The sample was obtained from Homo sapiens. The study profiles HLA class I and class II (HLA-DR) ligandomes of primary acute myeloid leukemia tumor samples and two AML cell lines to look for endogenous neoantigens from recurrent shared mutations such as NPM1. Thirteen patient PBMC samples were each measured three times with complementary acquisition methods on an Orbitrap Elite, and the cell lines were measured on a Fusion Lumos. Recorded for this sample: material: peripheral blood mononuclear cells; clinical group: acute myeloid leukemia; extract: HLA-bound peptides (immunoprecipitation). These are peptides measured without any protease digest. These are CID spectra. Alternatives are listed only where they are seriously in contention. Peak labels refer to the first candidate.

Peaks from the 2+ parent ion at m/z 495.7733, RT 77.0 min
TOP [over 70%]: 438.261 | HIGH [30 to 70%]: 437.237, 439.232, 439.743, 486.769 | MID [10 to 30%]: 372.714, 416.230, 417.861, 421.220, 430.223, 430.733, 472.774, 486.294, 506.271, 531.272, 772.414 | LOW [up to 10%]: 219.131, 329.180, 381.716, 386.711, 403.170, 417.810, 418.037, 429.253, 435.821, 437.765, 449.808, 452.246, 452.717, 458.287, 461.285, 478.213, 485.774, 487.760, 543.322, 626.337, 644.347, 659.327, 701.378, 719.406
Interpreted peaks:
mz,ion
219.131,y2 +SL
719.406,y7
438.261,y8++ +R
403.170,b3 +DRM
531.272,b4 +K
644.347,b5 +I
701.378,b6 +G
772.414,b7 +A
386.711,b7++
430.223,b8++ +S
329.180,y4-H2O
429.253,y8-H2O++
626.337,b5-H2O
421.220,b8-H2O++
486.769,precursor-H2O++
Top hit: DRMKIGASL
Estimated probability: 0.99
Competing matches: nothing close
PTMs: none; Calculated monoisotopic mass: 989.5328 Da; Mass error: -0.8 ppm; Bond coverage: 8 of 8; Protein match: ATPase family AAA domain-containing protein 2 (ATAD2, Q6PL18); Location: 403-411; Stretches of unproven order: none